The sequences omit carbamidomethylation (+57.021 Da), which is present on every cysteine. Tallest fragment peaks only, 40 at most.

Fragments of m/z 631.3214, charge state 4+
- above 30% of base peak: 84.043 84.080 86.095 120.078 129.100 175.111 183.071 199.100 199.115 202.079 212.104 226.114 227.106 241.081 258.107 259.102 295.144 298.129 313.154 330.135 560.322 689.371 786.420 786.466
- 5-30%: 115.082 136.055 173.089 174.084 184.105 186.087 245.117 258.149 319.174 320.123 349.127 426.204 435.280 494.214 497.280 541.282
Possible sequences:
- NSGAEPQSLDPNKIEGVPEANISR, 90%
Modified residues: none
Molecular formula: C105H172N32O40
Calculated monoisotopic mass: 2521.2409 Da
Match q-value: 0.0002
Neutral mass: 2521.256 Da
Peak identities: 84.043 (Imm-E-H2O); 84.080 (Imm-K-NH3); 86.095 (Imm-L/I); 174.084 (a2); 202.079 (b2); 258.107 (internal GAE); 259.102 (b3); 330.135 (b4); 560.322 (y5); 689.371 (y6); 786.420 (y7)

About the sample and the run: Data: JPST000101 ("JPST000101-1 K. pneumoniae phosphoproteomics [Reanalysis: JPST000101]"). Sample source (organism): Klebsiella pneumoniae. Recorded for this sample: extract: phosphopeptide enrichment. Proteins were subjected to digestion with trypsin. The data come from TripleTOF 5600.